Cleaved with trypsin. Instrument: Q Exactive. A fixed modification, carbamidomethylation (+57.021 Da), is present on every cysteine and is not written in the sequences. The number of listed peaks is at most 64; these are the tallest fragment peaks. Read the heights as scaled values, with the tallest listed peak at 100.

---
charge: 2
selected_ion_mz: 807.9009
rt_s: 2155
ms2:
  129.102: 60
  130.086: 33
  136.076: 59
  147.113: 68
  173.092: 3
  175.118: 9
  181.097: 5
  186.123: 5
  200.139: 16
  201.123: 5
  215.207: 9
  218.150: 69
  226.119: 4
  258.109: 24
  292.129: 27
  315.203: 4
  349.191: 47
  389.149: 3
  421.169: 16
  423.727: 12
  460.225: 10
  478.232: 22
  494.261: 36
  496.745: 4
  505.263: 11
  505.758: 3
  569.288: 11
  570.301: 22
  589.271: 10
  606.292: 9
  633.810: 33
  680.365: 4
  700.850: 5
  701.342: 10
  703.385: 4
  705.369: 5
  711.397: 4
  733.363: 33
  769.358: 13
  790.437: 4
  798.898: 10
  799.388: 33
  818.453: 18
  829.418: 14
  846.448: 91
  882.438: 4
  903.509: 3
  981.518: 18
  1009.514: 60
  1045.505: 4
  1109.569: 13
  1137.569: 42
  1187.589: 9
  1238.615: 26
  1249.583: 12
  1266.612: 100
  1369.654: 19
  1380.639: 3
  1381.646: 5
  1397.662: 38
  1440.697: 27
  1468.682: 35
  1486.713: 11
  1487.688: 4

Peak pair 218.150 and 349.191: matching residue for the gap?
The residue mass of methionine (M) is 131.040, which matches the gap of 131.041.

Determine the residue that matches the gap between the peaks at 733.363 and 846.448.
The spacing comes out at 113.085. That corresponds to leucine or isoleucine (L/I), residue mass 113.084.

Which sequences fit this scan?
* RLGNEYLYQEMAK, probability 0.99

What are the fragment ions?
y1 = 147.113, y2 = 218.150, y3 = 349.191, y4 = 478.232, y5 = 606.292, y6 = 769.358, y7 = 882.438, y8 = 1045.505, b5 = 570.301, b6 = 733.363, b7 = 846.448, b7++ = 423.727, b8 = 1009.514, b8++ = 505.263, b9 = 1137.569, b9++ = 569.288, b10 = 1266.612, b10++ = 633.810, b11 = 1397.662, b12 = 1468.682, y1-H2O = 129.102, y1-NH3 = 130.086, y2-H2O = 200.139, y2-NH3 = 201.123, y4-H2O = 460.225, y5-NH3 = 589.271, y12-H2O = 1440.697, b7-NH3 = 829.418, b8-NH3++ = 496.745, b10-NH3 = 1249.583, a6 = 705.369, a7 = 818.453, a8 = 981.518, a9 = 1109.569, a10 = 1238.615, a11 = 1369.654, precursor-H2O++ = 798.898, precursor-NH3++ = 799.388, int. QE = 258.109, int. YQ = 292.129, int. QEM = 389.149, int. YQE = 421.169, imm(Y) = 136.076